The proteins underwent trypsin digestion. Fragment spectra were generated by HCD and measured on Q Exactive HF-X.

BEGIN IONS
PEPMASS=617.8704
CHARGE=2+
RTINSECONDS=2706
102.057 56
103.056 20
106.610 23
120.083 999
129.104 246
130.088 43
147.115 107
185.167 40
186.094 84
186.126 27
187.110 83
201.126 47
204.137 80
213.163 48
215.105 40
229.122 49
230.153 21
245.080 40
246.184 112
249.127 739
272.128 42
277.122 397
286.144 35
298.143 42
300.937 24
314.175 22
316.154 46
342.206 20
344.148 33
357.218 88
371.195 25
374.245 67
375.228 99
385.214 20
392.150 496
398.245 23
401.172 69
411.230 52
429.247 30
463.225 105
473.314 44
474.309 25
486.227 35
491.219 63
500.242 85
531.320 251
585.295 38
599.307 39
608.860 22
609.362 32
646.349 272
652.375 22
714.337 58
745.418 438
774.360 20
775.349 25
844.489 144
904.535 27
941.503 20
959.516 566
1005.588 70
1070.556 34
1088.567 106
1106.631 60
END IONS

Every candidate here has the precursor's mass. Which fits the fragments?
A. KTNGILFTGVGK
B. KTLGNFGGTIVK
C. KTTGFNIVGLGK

C fits best. The number of matched b and y ions is 5 for A, 5 for B and 8 for C.

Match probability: 99%
Identified fragments: 120.083 is imm. F; 129.104 is y1-H2O; 130.088 is y1-NH3; 147.115 is y1; 186.126 is y2-H2O; 187.110 is y2-NH3; 204.137 is y2; 230.153 is b2; 314.175 is b3-NH3; 357.218 is y4-NH3; 371.195 is b4-NH3; 374.245 is y4; 473.314 is y5; 608.860 is parent-H2O(2+); 609.362 is parent-NH3(2+); 904.535 is y9; 1005.588 is y10; 1106.631 is y11
Likely co-fragmented peptide: FEDVVDGVEVK, charge 2, m/z 618.32; its peaks: 246.184 is y2; 277.122 is b2; 375.228 is y3; 392.150 is b3; 491.219 is b4; 531.320 is y5; 646.349 is y6; 745.418 is y7; 844.489 is y8; 959.516 is y9; 1088.567 is y10